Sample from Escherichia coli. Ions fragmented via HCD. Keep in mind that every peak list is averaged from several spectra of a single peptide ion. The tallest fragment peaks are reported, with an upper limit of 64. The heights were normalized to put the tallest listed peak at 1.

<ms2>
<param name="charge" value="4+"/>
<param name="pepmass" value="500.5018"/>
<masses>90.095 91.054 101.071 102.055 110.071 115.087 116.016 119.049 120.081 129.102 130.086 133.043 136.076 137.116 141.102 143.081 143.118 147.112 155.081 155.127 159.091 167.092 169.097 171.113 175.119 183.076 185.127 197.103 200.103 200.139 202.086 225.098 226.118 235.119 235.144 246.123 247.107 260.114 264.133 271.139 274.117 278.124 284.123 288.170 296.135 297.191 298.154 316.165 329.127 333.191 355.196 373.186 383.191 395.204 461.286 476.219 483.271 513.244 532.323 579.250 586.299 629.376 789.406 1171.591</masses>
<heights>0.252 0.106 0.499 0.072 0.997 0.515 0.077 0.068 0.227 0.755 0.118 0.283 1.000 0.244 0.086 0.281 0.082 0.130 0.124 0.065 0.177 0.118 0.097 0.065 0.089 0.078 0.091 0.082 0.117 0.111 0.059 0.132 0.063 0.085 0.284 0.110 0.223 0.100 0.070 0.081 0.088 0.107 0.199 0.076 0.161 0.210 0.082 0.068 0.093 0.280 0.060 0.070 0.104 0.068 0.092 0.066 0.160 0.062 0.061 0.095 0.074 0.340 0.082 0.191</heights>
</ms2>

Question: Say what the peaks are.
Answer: 101.071 is imm(Q), 102.055 is imm(E), 110.071 is imm(H), 115.087 is a2, 129.102 is y1-H2O, 130.086 is y1-NH3, 133.043 is imm(C(cam)), 136.076 is imm(Y), 141.102 is PA-CO internal, 143.081 is b2, 143.118 is VA-CO internal, 147.112 is y1, 155.081 is PG internal, 159.091 is imm(W), 169.097 is PA internal, 171.113 is VA internal, 197.103 is SH-CO internal, 200.103 is AQ internal, 200.139 is AK internal, 225.098 is SH internal, 235.119 is HP internal, 271.139 is b3, 278.124 is ASH-H2O internal, 284.123 is PGE internal, 296.135 is ASH internal, 297.191 is PAK internal, 316.165 is y2-NH3, 329.127 is C[+57.0215]PA internal, 333.191 is y2, 383.191 is PGEV internal, 395.204 is y6²⁺, 461.286 is y3, 483.271 is PAKW internal, 532.323 is y4, 586.299 is y10²⁺, 629.376 is y5, 789.406 is y6, 1171.591 is y10

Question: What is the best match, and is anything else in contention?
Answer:
  AAQYVASHPGEVC[+57.0215]PAKWK	confident

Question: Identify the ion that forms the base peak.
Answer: Peak at m/z 136.076, assigned imm(Y): the immonium ion of tyrosine.

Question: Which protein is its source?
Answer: Alkyl hydroperoxide reductase C (ahpC, P0AE08), residues 154 to 171.

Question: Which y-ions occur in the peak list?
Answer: y1, y2, y3, y4, y5, y6 and y10.